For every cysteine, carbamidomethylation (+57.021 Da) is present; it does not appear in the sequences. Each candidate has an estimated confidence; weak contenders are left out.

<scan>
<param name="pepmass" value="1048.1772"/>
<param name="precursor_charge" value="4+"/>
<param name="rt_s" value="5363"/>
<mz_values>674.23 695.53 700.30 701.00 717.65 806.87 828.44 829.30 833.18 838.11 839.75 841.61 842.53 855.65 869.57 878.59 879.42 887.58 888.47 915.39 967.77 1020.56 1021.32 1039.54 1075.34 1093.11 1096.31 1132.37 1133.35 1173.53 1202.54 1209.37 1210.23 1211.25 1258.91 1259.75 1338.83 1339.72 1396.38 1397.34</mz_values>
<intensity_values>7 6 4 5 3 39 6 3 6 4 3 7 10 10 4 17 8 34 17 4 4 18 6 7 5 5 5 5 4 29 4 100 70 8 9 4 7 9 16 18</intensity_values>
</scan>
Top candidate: HCECSPGSCGPGLDCVPEGDALVCADPCQAHRTLDEY [0.90]
Molecular formula: C168H257N51O63S6 | Calculated monoisotopic mass: 4188.6799 Da | Precursor error: -0.0 ppm | Share of listed intensity explained: 41% | Bond coverage: 9 of 36 | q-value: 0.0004 | From protein: Uromodulin (UMOD, P07911) | Residues whose order the peaks leave open: H1-S5, P6-G7, S8-C9, G10-L13, P17-E18, G19-D26, P27-Y37
Assigned peaks: y11 2+ at 695.53, y19 2+ at 1096.31, y21 2+ at 1209.37, y22 2+ at 1258.91, y23 2+ at 1338.83, y24 2+ at 1396.38, b5 at 674.23, b7 at 828.44, b9 at 1075.34, b13 2+ at 700.30, b16 2+ at 887.58, b16-H2O 2+ at 878.59, b7 M+1 at 829.30

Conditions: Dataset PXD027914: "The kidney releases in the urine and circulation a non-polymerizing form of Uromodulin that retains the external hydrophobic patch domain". Sample species: Homo sapiens. Recorded for this sample: method: Orbitrap Fusion Lumos, chymotrypsin digest, CID. Proteins were subjected to digestion with chymotrypsin. The fragmentation method was CID. Fragment masses are of low resolution, good to about 0.5 m/z.